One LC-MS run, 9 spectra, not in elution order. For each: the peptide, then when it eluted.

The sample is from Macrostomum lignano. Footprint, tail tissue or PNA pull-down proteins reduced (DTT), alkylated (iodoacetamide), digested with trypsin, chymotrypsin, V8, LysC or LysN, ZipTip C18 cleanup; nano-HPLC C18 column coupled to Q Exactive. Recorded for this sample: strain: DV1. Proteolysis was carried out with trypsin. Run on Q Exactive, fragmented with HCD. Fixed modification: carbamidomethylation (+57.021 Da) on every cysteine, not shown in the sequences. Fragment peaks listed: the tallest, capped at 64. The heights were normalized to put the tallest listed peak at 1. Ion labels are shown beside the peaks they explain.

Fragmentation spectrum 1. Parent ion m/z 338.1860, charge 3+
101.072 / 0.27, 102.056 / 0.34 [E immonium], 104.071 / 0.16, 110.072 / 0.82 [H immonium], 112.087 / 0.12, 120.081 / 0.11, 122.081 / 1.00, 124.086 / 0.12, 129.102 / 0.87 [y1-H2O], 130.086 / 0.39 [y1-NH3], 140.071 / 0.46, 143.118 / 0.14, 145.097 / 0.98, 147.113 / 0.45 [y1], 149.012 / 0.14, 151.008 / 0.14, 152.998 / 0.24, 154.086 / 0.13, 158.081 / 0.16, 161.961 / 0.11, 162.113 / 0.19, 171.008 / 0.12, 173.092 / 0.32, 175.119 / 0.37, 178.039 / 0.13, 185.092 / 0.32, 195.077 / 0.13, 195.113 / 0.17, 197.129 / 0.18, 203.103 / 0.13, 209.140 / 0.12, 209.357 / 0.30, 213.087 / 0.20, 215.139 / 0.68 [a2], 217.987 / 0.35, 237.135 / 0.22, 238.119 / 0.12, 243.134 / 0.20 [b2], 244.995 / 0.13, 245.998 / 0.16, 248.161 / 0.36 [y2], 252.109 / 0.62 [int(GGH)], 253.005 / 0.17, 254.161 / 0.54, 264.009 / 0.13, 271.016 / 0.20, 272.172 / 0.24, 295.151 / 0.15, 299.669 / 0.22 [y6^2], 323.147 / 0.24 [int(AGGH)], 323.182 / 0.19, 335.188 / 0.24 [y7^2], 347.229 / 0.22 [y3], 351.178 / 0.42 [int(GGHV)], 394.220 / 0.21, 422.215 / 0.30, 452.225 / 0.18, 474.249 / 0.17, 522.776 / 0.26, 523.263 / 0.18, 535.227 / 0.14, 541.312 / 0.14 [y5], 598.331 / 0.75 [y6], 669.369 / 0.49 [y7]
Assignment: IETAGGHVTK
How sure: 99%
Lower-ranked matches: none found
tR = 15.1 min

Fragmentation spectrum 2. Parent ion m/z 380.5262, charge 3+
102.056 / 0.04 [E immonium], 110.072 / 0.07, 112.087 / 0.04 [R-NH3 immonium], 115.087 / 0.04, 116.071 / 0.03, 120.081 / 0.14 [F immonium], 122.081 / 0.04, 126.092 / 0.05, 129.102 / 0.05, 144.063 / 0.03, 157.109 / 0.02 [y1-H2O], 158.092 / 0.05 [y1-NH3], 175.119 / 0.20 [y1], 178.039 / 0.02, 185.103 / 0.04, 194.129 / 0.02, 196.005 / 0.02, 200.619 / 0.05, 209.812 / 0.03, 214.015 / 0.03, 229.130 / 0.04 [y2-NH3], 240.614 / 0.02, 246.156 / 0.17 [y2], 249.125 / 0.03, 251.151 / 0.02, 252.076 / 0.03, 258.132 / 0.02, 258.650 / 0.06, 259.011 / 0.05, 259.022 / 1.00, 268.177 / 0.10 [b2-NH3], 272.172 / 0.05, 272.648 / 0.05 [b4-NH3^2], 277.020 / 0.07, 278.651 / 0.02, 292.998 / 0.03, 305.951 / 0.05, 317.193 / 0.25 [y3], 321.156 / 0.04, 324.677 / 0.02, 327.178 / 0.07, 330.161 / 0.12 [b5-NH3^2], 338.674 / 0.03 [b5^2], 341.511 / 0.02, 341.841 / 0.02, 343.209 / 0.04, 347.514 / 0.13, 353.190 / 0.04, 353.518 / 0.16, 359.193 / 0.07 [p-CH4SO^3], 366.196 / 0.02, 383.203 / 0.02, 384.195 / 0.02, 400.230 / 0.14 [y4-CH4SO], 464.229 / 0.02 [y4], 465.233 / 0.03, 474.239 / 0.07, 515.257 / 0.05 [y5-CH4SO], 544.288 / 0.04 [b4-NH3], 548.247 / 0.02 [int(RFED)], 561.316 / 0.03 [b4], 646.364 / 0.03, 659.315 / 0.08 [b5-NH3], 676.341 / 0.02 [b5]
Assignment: KRFEDM(+15.99)AAR
How sure: 99%
Lower-ranked matches: none found
tR = 14.6 min

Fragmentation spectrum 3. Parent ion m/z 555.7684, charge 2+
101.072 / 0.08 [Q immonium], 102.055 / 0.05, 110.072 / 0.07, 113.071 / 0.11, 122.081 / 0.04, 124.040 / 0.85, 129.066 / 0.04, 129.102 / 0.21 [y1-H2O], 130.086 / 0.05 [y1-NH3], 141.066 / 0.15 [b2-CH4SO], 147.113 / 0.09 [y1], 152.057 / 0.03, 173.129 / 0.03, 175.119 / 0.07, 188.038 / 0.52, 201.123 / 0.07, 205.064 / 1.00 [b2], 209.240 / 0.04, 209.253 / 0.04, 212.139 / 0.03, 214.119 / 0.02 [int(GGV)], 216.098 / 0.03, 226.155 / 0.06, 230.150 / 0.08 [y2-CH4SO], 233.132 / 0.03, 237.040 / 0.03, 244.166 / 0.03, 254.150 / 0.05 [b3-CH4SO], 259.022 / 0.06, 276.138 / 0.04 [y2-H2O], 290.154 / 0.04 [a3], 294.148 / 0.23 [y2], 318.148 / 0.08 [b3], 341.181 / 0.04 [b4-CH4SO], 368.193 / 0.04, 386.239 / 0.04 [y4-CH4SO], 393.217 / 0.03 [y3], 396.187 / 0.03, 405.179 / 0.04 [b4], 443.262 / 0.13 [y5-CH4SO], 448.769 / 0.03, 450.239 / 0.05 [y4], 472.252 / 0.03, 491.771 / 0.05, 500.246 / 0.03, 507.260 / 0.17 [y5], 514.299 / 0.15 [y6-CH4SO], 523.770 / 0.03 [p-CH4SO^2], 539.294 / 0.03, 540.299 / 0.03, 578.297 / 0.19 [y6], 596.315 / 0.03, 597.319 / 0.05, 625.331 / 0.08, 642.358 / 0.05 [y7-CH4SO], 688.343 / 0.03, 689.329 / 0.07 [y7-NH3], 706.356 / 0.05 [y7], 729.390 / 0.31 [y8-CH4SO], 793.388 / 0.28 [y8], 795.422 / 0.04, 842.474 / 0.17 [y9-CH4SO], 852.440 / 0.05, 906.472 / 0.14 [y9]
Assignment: GM(+15.99)ISQAGGVM(+15.99)K
How sure: 99%
Lower-ranked matches: none found
tR = 18.4 min

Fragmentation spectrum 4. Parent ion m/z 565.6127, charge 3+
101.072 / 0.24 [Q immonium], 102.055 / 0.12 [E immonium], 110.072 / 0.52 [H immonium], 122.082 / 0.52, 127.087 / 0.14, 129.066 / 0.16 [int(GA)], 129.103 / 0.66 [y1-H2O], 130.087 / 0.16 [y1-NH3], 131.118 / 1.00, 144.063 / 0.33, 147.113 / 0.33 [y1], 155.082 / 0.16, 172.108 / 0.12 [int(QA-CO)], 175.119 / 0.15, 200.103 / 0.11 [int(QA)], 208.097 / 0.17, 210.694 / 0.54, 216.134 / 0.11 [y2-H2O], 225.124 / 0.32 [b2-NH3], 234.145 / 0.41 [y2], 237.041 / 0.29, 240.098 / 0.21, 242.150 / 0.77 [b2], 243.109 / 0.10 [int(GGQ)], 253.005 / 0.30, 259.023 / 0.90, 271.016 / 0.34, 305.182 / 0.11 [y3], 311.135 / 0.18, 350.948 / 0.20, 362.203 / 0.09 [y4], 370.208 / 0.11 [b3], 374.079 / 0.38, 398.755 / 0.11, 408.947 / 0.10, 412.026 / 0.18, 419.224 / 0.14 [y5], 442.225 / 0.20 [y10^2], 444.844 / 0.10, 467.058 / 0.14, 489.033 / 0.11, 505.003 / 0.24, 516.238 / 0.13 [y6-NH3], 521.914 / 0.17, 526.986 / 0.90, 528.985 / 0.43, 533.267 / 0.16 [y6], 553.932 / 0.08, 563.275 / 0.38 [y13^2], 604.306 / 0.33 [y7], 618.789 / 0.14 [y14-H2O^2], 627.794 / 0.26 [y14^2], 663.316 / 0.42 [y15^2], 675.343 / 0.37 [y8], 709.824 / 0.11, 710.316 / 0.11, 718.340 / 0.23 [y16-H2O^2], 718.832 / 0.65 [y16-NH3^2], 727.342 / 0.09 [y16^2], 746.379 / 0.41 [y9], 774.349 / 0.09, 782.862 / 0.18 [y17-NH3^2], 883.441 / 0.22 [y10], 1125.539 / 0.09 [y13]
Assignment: LQQAEGGQHAAANGGASK
How sure: 99%
Lower-ranked matches: none found
tR = 13.7 min

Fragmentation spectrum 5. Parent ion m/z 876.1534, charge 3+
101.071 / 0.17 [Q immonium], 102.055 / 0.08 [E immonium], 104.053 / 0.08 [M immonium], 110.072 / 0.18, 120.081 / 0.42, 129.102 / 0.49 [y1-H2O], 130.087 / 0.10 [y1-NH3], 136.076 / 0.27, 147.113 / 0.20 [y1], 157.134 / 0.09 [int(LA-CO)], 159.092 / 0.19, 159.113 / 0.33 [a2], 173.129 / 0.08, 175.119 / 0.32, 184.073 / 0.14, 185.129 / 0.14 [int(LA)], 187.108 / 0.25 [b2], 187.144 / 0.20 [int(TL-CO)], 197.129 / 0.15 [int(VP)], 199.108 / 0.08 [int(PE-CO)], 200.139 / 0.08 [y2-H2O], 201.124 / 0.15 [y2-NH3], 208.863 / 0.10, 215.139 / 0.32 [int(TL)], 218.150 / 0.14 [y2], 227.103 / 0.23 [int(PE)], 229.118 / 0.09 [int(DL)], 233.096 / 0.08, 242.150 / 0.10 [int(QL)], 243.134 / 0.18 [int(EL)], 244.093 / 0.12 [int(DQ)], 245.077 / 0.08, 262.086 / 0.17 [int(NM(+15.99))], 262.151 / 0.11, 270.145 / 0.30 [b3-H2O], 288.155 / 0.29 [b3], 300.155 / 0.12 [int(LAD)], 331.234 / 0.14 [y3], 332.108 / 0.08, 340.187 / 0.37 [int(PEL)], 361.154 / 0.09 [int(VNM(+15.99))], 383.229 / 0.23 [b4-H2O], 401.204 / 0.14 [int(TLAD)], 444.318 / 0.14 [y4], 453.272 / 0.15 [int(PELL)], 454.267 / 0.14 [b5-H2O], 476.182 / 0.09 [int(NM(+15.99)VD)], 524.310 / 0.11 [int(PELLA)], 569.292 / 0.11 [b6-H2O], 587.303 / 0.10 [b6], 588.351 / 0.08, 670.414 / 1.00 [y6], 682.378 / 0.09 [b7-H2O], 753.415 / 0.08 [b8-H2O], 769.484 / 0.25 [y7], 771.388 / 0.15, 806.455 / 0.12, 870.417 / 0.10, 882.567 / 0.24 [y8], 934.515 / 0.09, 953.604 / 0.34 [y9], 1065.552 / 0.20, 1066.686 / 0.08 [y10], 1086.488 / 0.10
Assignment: SVTLADLASVNM(+15.99)VDQLALVPELLAK
How sure: 99%
Lower-ranked matches: none found
tR = 64.8 min

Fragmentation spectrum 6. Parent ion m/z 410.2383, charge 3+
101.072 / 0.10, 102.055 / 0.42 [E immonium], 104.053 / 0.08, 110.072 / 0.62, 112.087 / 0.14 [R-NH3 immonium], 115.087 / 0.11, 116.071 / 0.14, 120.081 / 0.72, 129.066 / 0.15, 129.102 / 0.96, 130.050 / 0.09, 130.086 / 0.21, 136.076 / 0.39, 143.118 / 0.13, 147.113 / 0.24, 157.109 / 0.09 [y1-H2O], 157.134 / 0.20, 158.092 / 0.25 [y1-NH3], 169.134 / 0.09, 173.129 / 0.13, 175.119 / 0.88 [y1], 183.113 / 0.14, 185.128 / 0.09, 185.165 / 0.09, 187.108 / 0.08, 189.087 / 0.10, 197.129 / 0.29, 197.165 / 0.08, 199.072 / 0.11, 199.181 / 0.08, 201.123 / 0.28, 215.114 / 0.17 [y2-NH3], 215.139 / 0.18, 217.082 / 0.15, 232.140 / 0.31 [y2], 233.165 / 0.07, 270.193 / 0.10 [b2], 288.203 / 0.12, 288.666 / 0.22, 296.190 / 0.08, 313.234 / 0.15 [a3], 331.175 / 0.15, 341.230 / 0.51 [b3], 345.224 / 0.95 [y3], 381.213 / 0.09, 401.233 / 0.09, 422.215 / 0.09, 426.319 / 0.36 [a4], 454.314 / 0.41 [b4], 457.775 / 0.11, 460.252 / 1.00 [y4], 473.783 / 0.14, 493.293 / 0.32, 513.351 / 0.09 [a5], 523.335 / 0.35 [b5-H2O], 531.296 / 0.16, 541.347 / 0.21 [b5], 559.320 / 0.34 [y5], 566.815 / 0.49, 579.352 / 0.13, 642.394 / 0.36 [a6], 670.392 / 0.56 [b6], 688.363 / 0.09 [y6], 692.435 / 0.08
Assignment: RLAISEVDLGR
How sure: 99%
Lower-ranked matches: none found
tR = 64.4 min

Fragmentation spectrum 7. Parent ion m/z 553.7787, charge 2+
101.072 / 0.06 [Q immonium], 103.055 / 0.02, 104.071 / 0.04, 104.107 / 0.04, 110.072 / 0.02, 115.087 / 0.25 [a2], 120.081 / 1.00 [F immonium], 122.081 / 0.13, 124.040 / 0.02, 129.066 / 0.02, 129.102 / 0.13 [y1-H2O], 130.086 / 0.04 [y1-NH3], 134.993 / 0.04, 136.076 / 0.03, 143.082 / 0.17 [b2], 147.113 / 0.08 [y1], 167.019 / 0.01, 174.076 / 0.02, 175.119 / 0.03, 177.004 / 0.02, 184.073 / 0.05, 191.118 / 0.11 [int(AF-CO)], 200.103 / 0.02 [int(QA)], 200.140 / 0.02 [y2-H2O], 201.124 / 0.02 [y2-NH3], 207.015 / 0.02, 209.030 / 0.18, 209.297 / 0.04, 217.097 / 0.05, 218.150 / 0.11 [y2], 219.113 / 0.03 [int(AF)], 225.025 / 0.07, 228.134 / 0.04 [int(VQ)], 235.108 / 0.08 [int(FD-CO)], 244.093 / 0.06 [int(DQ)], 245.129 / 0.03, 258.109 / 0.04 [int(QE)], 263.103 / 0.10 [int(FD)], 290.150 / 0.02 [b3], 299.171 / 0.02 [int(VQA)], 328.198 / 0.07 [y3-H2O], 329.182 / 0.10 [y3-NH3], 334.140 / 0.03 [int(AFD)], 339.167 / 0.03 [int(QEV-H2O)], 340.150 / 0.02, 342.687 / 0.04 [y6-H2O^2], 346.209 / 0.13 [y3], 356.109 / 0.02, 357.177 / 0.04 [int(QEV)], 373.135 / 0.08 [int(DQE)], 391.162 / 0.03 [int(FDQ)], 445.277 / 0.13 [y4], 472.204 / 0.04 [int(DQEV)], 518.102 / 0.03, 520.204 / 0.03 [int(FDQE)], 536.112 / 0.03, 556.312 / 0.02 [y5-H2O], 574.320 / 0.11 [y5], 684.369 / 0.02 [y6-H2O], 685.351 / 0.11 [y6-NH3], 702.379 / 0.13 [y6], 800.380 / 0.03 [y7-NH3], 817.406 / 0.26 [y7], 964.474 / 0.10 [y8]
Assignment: AAFDQEVQAK
How sure: 99%
Lower-ranked matches: none found
tR = 26.3 min

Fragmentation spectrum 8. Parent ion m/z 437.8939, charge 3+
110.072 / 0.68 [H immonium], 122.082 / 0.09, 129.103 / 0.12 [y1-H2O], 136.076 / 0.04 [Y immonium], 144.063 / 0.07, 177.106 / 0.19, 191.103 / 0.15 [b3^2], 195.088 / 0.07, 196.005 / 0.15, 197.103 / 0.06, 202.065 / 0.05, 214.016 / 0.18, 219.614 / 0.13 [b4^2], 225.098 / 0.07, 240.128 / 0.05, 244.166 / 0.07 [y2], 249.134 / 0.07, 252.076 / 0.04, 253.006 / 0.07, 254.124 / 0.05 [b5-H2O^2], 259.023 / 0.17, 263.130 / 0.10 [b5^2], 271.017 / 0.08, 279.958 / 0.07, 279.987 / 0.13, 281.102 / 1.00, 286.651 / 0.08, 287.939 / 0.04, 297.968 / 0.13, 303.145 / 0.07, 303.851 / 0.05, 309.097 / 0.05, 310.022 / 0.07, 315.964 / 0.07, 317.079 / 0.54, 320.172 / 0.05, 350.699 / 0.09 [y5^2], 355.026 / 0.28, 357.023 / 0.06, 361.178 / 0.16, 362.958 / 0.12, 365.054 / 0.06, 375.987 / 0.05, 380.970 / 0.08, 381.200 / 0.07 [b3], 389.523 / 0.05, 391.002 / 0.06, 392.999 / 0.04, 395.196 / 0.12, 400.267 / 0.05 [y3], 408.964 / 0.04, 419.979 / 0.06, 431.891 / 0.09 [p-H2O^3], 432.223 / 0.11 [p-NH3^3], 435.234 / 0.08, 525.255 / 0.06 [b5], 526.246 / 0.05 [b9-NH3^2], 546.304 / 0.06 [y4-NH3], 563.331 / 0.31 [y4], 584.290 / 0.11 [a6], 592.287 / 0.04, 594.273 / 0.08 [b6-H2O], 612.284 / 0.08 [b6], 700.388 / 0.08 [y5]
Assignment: RSHGSSHYRPK
How sure: 99%
Lower-ranked matches: none found
tR = 12.1 min

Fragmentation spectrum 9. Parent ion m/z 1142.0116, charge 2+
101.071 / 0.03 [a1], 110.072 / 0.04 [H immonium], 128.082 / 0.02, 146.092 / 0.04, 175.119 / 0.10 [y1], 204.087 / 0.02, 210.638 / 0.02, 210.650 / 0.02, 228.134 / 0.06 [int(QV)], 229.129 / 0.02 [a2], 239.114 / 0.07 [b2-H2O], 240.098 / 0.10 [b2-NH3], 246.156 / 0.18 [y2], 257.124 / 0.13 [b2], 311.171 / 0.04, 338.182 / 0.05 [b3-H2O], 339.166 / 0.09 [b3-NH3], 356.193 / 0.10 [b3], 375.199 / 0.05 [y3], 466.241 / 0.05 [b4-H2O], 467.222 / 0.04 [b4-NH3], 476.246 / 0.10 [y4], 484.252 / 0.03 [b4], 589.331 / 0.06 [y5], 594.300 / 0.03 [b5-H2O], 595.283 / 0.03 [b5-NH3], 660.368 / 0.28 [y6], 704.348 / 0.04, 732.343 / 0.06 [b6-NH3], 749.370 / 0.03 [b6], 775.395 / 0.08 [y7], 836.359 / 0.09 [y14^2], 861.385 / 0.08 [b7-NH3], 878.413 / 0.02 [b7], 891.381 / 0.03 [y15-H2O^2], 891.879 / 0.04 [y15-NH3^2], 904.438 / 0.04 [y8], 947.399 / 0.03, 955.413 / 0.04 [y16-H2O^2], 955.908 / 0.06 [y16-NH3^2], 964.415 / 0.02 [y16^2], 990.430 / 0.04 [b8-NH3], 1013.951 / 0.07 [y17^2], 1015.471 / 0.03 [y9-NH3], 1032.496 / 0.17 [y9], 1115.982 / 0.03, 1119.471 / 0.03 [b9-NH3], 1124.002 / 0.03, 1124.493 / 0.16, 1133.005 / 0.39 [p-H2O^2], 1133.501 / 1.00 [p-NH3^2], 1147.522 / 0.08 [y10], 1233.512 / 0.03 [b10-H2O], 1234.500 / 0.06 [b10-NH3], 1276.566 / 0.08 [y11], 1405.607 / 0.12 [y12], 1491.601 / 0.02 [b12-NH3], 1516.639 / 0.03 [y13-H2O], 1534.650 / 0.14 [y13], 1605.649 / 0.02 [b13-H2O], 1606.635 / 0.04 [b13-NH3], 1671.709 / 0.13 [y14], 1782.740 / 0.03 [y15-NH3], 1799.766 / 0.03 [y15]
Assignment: QQVQQHEEEDQEDALTEAR
How sure: 99%
Lower-ranked matches: none found
tR = 26.4 min